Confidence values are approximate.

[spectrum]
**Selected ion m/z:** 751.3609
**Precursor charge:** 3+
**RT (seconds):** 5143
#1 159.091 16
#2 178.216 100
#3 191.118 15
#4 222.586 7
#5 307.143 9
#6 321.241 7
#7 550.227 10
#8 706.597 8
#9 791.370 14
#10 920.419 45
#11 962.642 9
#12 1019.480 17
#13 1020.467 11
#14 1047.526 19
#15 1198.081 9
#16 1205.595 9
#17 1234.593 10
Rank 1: AFTK(gg)ELDQWVEQLNEC(cam)K (confidence 90%)
Calculated monoisotopic mass: 2251.0579 Da
Share of listed intensity explained: 40%
Cleavages seen: 5 of 16
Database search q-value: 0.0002
From protein: Serine/threonine-protein phosphatase 2A catalytic subunit beta isoform (PPP2CB, P62714)
Protein positions: 5-21
Taxon: Homo sapiens
Observed mass: 2251.061 Da
Peak labels:
m/z 307.14: y2
m/z 550.23: y4
m/z 791.37: y6
m/z 920.42: y7
m/z 1019.48: y8
m/z 191.12: a2
m/z 159.09: imm W

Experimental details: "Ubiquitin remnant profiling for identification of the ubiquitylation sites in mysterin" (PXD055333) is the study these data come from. The sample comes from Homo sapiens. Recorded for this sample: strain: HEK293T; material: cells; extract: K-ε-GG ubiquitin remnant peptide enrichment. Proteins were proteolysed with trypsin. Fragmentation: HCD; instrument: Orbitrap Fusion Lumos.